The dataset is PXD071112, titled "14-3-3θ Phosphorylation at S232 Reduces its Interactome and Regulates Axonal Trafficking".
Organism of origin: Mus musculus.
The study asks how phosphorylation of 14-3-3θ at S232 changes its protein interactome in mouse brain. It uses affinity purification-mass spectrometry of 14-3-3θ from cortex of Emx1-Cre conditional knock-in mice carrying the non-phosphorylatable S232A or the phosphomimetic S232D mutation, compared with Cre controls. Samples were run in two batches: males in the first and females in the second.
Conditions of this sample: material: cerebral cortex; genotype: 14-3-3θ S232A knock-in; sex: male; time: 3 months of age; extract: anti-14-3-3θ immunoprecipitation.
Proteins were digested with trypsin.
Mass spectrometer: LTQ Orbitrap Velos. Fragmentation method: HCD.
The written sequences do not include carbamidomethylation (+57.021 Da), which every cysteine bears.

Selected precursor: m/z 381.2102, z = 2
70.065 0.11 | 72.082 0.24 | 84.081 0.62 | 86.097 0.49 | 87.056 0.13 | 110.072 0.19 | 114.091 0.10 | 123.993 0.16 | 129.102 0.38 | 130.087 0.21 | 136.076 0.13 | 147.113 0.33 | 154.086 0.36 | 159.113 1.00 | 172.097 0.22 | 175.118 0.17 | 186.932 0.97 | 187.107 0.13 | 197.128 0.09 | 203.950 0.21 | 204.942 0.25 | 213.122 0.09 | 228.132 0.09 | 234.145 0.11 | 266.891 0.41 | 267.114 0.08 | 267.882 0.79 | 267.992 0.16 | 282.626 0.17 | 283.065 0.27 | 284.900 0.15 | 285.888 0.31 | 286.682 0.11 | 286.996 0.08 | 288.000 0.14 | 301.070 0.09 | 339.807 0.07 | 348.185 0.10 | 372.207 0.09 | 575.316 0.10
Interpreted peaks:
ion	m/z
y1	147.11
y2	234.15
y3	348.19
y5	575.32
b2	187.11
y1-H2O	129.10
y1-NH3	130.09
a2	159.11
p-H2O++	372.21
Imm-V	72.08
Imm-K-NH3	84.08
Imm-L/I	86.10
Imm-N	87.06
Assignment: SVLNNSK
Assignment confidence: 95%
Close rivals: none in contention
Modified residues: none; Elemental formula: C31H56N10O12; Monoisotopic mass: 760.4079 Da; Precursor error: -2.7 ppm; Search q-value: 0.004; Neutral mass: 760.406 Da; Order taken from the database: S1-V2, L3-N4